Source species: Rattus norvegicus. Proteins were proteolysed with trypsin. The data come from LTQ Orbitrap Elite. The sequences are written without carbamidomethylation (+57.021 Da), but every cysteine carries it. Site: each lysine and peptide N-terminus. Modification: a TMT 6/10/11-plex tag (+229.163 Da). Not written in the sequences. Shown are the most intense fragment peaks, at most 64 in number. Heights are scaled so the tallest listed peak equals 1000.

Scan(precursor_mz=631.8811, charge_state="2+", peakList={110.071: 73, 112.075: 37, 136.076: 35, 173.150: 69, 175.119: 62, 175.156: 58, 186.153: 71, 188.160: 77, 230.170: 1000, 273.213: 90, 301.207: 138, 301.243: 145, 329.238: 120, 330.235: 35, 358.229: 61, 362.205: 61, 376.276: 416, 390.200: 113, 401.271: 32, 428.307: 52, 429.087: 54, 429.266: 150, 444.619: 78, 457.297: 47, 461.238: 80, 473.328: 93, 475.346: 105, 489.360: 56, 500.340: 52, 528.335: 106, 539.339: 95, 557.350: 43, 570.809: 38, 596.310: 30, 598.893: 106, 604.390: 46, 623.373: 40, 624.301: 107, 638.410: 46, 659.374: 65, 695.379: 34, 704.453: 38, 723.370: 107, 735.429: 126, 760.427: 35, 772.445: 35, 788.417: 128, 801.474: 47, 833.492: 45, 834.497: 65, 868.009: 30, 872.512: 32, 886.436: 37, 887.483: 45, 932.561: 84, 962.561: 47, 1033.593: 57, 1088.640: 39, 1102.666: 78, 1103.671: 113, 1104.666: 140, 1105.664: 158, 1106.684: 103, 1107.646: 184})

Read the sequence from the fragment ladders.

A neutral mass of 1261.748 Da follows from the precursor at m/z 631.8811 with charge 2+.

y series (read from the C-terminus; start 19.018, water plus a proton):
y1 376.276: +357.258 = K(+229.16)
y2 475.346: +99.070 = V
y3 604.390: +129.044 = E
y4 735.429: +131.039 = M
y5 834.497: +99.068 = V
y6 962.561: +128.064 = Q
From the final y ion to the full peptide (MH+): 300.19 = A with the terminal +229.16

In the b series, reading runs from the N-terminus and begins at a proton (1.007):
b1 301.207: +300.200 = A with the terminal +229.16
b2 429.266: +128.059 = Q
b3 528.335: +99.069 = V
b4 659.374: +131.039 = M
b5 788.417: +129.043 = E
b6 887.483: +99.066 = V
(MH+ - H2O) less the final b ion: 357.26 = K(+229.16)

The peptide matched here is AQVMEVK; its mass is calculated as 1261.747 Da.

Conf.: 99%
Peak assignments:
y1 +K: 376.276
y2 +V: 475.346
y3 +E: 604.390
y4 +M: 735.429
y5 +V: 834.497
y6 +Q: 962.561
b1 +A: 301.207
b2 +Q: 429.266
b3 +V: 528.335
b4 +M: 659.374
b5 +E: 788.417
b6 +V: 887.483
a1: 273.213
a2: 401.271
a3: 500.340
a5: 760.427
precursor-NH3 2+: 623.373
whole tag: 230.170